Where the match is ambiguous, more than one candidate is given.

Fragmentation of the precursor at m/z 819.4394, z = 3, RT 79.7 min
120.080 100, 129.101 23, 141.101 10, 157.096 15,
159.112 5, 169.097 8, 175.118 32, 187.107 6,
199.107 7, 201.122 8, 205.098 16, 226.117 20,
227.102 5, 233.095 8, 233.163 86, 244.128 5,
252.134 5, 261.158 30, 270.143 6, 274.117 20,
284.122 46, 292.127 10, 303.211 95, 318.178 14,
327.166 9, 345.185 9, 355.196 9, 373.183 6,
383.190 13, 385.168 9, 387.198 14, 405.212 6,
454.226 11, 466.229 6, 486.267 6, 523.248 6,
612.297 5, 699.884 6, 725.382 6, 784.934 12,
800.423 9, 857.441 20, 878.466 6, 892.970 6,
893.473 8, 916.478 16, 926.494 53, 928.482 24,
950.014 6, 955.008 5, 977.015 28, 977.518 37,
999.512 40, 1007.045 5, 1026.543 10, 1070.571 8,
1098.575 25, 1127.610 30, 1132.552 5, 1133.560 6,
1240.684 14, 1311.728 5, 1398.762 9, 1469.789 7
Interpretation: LFGSVTPADVASAIKAAGGPEVDKR (0.99)
Modified residues: none
Molecular formula: C108H178N30O35
Mass error: -4.4 ppm
Share of listed intensity explained: 81%
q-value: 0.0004
Neutral mass: 2455.296 Da
Order not shown by the fragments: L1-F2, P7-D9, G19-D23
Fragment matches: {"imm(F)": 120.080, "PA-CO internal": 141.101, "SV-CO internal": 159.112, "PA internal": 169.097, "y1": 175.118, "SV internal": 187.107, "TP internal": 199.107, "VT internal": 201.122, "PE internal": 227.102, "a2": 233.163, "DK internal": 244.128, "TPA-H2O internal": 252.134, "b2": 261.158, "TPA internal": 270.143, "FGS-H2O internal": 274.117, "PAD internal": 284.122, "FGS internal": 292.127, "y2": 303.211, "b3": 318.178, "PADV internal": 383.190, "TPAD internal": 385.168, "b4-H2O": 387.198, "b4": 405.212, "PADVA internal": 454.226, "b5-H2O": 486.267, "y14++": 699.884, "y6-H2O": 725.382, "y16++": 784.934, "y7": 800.423, "y8": 857.441, "y19++": 926.494, "y9": 928.482, "y20++": 977.015, "y20++ isotope": 977.518, "y10": 999.512, "y21++": 1026.543, "y23++": 1098.575, "y11": 1127.610, "y12": 1240.684, "y13": 1311.728, "y14": 1398.762, "y15": 1469.789}

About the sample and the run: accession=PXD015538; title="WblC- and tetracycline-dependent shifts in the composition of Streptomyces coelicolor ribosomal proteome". The sample under study is from Streptomyces coelicolor A3(2). Recorded for this sample: strain: A3(2); material: 70S ribosome fraction; genotype: wblC deletion mutant; treatment: tetracycline; dose: 0.25 µg/ml; time: 2 h. Proteins were subjected to digestion with trypsin. Note that the data were acquired on Q Exactive with HCD fragmentation.